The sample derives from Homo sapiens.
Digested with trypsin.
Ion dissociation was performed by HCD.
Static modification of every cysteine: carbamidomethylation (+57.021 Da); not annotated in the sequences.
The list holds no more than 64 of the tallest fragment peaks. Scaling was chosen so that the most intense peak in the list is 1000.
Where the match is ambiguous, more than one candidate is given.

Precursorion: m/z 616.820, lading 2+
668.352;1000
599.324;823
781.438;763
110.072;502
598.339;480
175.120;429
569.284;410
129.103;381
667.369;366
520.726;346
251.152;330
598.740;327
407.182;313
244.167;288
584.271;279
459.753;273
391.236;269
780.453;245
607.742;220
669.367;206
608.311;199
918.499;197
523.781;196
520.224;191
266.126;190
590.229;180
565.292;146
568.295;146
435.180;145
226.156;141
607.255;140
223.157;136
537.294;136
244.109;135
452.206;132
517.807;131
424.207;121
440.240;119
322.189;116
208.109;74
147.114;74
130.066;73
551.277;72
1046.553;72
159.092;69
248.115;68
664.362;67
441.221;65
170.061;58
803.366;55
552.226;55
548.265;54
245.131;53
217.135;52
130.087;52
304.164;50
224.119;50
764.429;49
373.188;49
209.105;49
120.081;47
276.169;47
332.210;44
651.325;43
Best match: WGAHLVQHQ[Deamidated]R
Posterior probability: 90%
Not ruled out: WGAHLVQ[Deamidated]HQR (5%)
Elemental formula: C55H81N19O14
Calculated monoisotopic mass: 1231.6210 Da
Source protein: Zinc finger protein 232 (ZNF232, Q9UNY5)
Position in protein: 370-379
Measured neutral mass: 1231.625 Da
What each peak is (best match):
668.352: y5
781.438: y6
110.072: immonium H
175.120: y1
569.284: y4
459.753: y7²⁺
608.311: precursor-NH3²⁺
918.499: y7
523.781: y9²⁺
266.126: int GAH
565.292: b5
537.294: a5
244.109: b2
452.206: b4
322.189: int AHL
551.277: y4-H2O
1046.553: y9
159.092: immonium W
664.362: b6
441.221: y3
304.164: y2
651.325: y5-NH3